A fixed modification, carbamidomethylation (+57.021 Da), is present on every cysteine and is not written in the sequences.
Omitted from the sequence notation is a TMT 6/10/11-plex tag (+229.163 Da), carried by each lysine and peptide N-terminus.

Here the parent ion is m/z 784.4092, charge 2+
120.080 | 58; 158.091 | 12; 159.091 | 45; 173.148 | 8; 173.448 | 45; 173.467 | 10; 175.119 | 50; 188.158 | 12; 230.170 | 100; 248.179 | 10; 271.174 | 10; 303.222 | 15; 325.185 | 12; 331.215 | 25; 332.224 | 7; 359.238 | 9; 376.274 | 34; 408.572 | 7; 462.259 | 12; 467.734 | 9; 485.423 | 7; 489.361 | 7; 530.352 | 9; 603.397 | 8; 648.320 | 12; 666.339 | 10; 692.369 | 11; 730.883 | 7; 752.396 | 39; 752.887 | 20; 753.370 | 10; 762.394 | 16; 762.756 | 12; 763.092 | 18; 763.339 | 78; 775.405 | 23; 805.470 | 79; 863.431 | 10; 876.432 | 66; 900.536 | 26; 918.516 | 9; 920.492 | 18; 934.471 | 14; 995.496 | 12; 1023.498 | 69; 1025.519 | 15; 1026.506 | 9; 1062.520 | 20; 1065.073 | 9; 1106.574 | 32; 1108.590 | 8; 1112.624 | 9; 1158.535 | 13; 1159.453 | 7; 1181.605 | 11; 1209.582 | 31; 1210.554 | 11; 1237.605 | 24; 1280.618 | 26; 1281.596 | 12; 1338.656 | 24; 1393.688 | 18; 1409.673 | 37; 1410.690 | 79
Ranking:
1. TMGEDLFWALR, probability 50%
2. TMGEDLFWAIR, probability 50%
Fragment ions for the leading candidate:
120.080 | 58 [immonium F]; 158.091 | 12 [y(1)-17]; 159.091 | 45 [immonium W]; 173.148 | 8 [unassigned]; 173.448 | 45 [unassigned]; 173.467 | 10 [unassigned]; 175.119 | 50 [y(1)]; 188.158 | 12 [unassigned]; 230.170 | 100 [whole tag]; 248.179 | 10 [unassigned]; 271.174 | 10 [y(2)-17]; 303.222 | 15 [a(1)]; 325.185 | 12 [unassigned]; 331.215 | 25 [b(1)]; 332.224 | 7 [unassigned]; 359.238 | 9 [y(3)]; 376.274 | 34 [unassigned]; 408.572 | 7 [unassigned]; 462.259 | 12 [b(2)]; 467.734 | 9 [unassigned]; 485.423 | 7 [unassigned]; 489.361 | 7 [unassigned]; 530.352 | 9 [unassigned]; 603.397 | 8 [unassigned]; 648.320 | 12 [b(4)]; 666.339 | 10 [unassigned]; 692.369 | 11 [unassigned]; 730.883 | 7 [unassigned]; 752.396 | 39 [unassigned]; 752.887 | 20 [unassigned]; 753.370 | 10 [unassigned]; 762.394 | 16 [unassigned]; 762.756 | 12 [unassigned]; 763.092 | 18 [unassigned]; 763.339 | 78 [b(5)]; 775.405 | 23 [parent-18^2]; 805.470 | 79 [y(6)]; 863.431 | 10 [unassigned]; 876.432 | 66 [b(6)]; 900.536 | 26 [unassigned]; 918.516 | 9 [unassigned]; 920.492 | 18 [y(7)]; 934.471 | 14 [unassigned]; 995.496 | 12 [unassigned]; 1023.498 | 69 [b(7)]; 1025.519 | 15 [unassigned]; 1026.506 | 9 [unassigned]; 1062.520 | 20 [unassigned]; 1065.073 | 9 [unassigned]; 1106.574 | 32 [y(9)]; 1108.590 | 8 [unassigned]; 1112.624 | 9 [unassigned]; 1158.535 | 13 [unassigned]; 1159.453 | 7 [unassigned]; 1181.605 | 11 [unassigned]; 1209.582 | 31 [b(8)]; 1210.554 | 11 [unassigned]; 1237.605 | 24 [y(10)]; 1280.618 | 26 [b(9)]; 1281.596 | 12 [unassigned]; 1338.656 | 24 [unassigned]; 1393.688 | 18 [b(10)]; 1409.673 | 37 [unassigned]; 1410.690 | 79 [unassigned]

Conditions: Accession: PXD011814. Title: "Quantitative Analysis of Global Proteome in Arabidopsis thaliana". The material is from Arabidopsis thaliana. Sample details: material: seedling. Protein digestion was performed with trypsin. Acquisition details: instrument Q Exactive, fragmentation HCD.